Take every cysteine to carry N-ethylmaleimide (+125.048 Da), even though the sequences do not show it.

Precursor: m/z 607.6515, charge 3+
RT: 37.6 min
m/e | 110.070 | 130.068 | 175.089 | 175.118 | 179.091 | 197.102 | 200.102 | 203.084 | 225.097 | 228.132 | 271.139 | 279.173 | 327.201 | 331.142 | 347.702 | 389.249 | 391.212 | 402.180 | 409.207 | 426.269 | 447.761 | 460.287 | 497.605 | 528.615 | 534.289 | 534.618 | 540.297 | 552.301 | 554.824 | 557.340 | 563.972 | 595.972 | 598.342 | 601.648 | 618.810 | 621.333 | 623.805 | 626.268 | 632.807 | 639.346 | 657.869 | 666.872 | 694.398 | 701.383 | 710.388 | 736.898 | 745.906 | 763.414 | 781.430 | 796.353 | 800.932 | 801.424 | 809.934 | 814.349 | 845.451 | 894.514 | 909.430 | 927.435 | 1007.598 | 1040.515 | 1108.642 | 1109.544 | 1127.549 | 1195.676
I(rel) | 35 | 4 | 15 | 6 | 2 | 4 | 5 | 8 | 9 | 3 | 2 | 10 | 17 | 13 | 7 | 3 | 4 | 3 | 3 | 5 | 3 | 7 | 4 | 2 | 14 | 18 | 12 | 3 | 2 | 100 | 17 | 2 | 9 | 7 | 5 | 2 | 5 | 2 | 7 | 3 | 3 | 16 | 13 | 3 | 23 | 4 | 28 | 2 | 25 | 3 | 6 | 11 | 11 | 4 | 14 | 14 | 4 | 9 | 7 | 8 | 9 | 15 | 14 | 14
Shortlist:
#1 MAQASHSTLLSHPALTR 99%
Monoisotopic mass: 1819.9363 Da | Error: -2.0 ppm | Bonds covered: 15 of 16 | Precursor neutral mass: 1819.933 Da | Specificity: one end was not made by the enzyme | Stretches of unproven order: L15-T16
Peak identities:
175.118	y1
389.249	y3
460.287	y4
557.340	y5
279.173	y5(2+)
694.398	y6
347.702	y6(2+)
781.430	y7
894.514	y8
447.761	y8(2+)
1007.598	y9
1108.642	y10
554.824	y10(2+)
1195.676	y11
598.342	y11(2+)
666.872	y12(2+)
710.388	y13(2+)
745.906	y14(2+)
497.605	y14(3+)
809.934	y15(2+)
845.451	y16(2+)
563.972	y16(3+)
203.084	b2
331.142	b3
402.180	b4
626.268	b6
814.349	b8
927.435	b9
1040.515	b10
1127.549	b11
632.807	b12(2+)
763.414	y7-H2O
657.869	y12-H2O(2+)
701.383	y13-H2O(2+)
736.898	y14-H2O(2+)
800.932	y15-H2O(2+)
801.424	y15-NH3(2+)
909.430	b9-H2O
1109.544	b11-H2O
623.805	b12-H2O(2+)
175.089	a2
601.648	prec-H2O(3+)
197.102	internal SH-CO
200.102	internal AQ
225.097	internal SH
271.139	internal AQA
110.070	immonium H

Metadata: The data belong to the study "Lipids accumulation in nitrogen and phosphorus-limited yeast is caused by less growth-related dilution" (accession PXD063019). Organisms in this study: Yarrowia lipolytica and Rhodotorula toruloides. Digestion of the proteins employed trypsin. Acquired with HCD fragmentation.